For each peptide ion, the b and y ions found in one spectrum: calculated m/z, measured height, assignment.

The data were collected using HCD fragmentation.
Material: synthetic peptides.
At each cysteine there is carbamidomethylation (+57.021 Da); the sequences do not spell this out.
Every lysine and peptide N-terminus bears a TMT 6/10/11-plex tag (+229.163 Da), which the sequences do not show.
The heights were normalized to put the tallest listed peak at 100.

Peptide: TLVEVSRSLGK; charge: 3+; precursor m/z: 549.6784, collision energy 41
331.218; 30 "b1+"
376.276; 78 "y1+"
433.297; 100 "y2+"
438.777; 6 "y6++"
444.302; 45 "b2+"
488.311; 65 "y7++"
507.811; 20 "b7++"
543.370; 50 "b3+"
546.381; 41 "y3+"
552.832; 17 "y8++"
602.367; 15 "y9++"
633.413; 58 "y4+"
658.909; 23 "y10++"
672.413; 92 "b4+"
771.481; 28 "b5+"
858.513; 10 "b6+"
876.546; 8 "y6+"

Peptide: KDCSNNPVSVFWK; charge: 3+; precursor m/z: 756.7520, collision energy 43
294.218; 2 "b1++"
351.731; 39 "b2++"
376.276; 62 "y1+"
431.746; 8 "b3++"
475.263; 8 "b4++"
532.284; 47 "b5++"
546.326; 3 "y7++"
562.355; 48 "y2+"
587.428; 7 "b1+"
589.305; 100 "b6++"
637.832; 16 "b7++"
687.366; 6 "b8++"
702.455; 10 "b2+"
709.423; 34 "y3+"
730.882; 2 "b9++"
808.492; 8 "y4+"
862.486; 3 "b3+"
895.524; 17 "y5+"
949.518; 1 "b4+"
994.592; 2 "y6+"
1063.561; 6 "b5+"
1091.645; 3 "y7+"
1177.604; 9 "b6+"

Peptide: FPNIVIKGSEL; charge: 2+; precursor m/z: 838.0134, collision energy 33
377.239; 100 "b1+"
474.291; 2 "b2+"
588.334; 6 "b3+"
635.918; 18 "b7++"
649.898; 8 "y10++"
664.429; 6 "b8++"
701.418; 9 "b4+"
707.945; 7 "b9++"
762.456; 18 "y5+"
772.466; 24 "b10++"
800.487; 11 "b5+"
875.540; 14 "y6+"
913.571; 8 "b6+"
974.608; 11 "y7+"
1087.692; 3 "y8+"
1201.735; 2 "y9+"
1298.788; 43 "y10+"

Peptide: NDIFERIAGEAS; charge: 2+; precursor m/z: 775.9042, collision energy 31
459.240; 100 "b2+"
502.772; 25 "b6++"
572.324; 25 "b3+"
594.832; 25 "b8++"
687.864; 100 "b10++"
703.373; 25 "y7+"
719.393; 50 "b4+"
723.383; 75 "b11++"
1092.568; 50 "y10+"